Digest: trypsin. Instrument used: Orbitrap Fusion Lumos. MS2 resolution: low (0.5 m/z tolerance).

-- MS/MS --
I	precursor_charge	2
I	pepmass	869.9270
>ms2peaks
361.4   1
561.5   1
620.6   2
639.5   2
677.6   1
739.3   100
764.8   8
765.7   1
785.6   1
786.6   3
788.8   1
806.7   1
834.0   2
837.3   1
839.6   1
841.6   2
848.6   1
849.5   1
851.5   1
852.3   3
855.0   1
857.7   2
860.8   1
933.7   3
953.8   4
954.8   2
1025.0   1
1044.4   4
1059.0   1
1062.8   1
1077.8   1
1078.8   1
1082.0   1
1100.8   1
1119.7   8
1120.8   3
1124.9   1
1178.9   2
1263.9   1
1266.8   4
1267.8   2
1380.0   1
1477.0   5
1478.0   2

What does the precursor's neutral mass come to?
1737.839 Da, calculated as (m/z − 1.00728) × 2.

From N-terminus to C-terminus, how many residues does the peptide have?
A total of 14 residues.

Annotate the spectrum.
{"y3": 361.4, "y6": 786.6, "y7": 933.7, "y9": 1119.7, "y10": 1266.8, "y12": 1477.0, "y12^2": 739.3, "b5": 620.6, "b7": 806.7, "b8": 953.8, "b9": 1100.8, "b8 M+1": 954.8, "y9 M+1": 1120.8, "y10 M+1": 1267.8}

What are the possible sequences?
YVPLFGEFFYDVSR
Probability correct: 0.99